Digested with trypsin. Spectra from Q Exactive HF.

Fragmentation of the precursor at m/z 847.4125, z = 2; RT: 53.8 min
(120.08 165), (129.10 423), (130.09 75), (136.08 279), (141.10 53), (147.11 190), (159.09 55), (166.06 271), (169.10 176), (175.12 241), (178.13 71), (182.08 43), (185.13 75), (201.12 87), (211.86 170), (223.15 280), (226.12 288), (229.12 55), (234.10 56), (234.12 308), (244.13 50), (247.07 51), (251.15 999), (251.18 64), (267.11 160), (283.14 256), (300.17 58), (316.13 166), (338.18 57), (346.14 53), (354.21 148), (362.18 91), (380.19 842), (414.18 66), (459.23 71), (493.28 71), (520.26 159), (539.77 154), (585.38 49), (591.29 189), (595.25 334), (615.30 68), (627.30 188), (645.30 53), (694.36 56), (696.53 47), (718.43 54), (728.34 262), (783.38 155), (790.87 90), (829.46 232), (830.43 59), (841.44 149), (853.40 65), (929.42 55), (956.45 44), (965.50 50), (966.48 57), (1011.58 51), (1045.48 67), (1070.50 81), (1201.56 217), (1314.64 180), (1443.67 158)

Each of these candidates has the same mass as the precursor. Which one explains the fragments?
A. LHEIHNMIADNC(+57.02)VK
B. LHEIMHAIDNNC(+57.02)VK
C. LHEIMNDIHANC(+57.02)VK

C - LHEIMNDIHANC(+57.02)VK. Count the b and y ions that match: 9 for A, 10 for B and 16 for C.

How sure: 99%
Fragment annotation: 147.11: y_1 +K, 520.26: y_4 +NC(+57.02)V, 591.29: y_5 +A, 728.34: y_6 +H, 841.44: y_7 +I, 956.45: y_8 +D, 1070.50: y_9 +N, 1201.56: y_10 +M, 1314.64: y_11 +I, 1443.67: y_12 +E, 790.87: y_13++ +H, 251.15: b_2 +LH, 380.19: b_3 +E, 493.28: b_4 +I, 853.40: b_7 +MND, 966.48: b_8 +I, 129.10: y_1-H2O, 130.09: y_1-NH3, 362.18: b_3-H2O, 223.15: a_2, 201.12: internal-DI-CO, 229.12: internal-DI, 267.11: internal-HE